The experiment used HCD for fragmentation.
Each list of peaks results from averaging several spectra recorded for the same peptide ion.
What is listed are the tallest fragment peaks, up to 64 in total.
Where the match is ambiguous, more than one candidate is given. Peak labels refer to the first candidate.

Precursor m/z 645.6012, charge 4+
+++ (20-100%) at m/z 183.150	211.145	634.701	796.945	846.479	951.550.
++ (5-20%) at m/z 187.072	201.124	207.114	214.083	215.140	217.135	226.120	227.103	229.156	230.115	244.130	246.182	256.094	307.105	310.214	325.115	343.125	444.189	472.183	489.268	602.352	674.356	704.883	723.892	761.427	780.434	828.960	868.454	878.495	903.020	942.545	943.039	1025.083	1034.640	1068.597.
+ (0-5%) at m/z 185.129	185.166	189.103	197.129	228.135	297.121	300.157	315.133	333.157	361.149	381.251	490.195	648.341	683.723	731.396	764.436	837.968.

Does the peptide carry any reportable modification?
The answer is no.

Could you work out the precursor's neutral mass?
By the relation M = (m/z − 1.00728) × 4, M is 2578.376 Da.

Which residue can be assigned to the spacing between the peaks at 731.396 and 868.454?
A residue mass of 137.059, that of histidine (H), matches the observed gap of 137.058.

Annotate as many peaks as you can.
{"183.15": "internal PL-CO", "185.13": "internal AL", "187.07": "internal EG", "211.15": "internal PL", "228.14": "internal LN", "229.16": "y2-NH3", "246.18": "y2", "300.16": "b3", "310.21": "internal PLV", "381.25": "internal PLVA", "489.27": "y4", "602.35": "y5", "634.70": "y17+++", "648.34": "y11++", "683.72": "y18+++", "704.88": "y12++", "731.40": "y6", "761.43": "y13++", "796.95": "y14++", "837.97": "y15-NH3++", "846.48": "y15++", "868.45": "y7", "903.02": "y16++", "942.55": "y17-H2O++", "943.04": "y17-NH3++", "951.55": "y17++", "1025.08": "y18++", "1068.60": "y19++"}

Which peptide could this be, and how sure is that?
AVEGSSFPLVALLVRGDHELNEVK, 99%

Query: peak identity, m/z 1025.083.
The signal at m/z 1025.083 is annotated y18++: the last 18 residues (FPLVALLVRGDHELNEVK), charge 2+.

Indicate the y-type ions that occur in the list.
y2, y4, y5, y6, y7, y11, y12, y13, y14, y15, y16, y17, y18 and y19.

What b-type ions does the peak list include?
b3.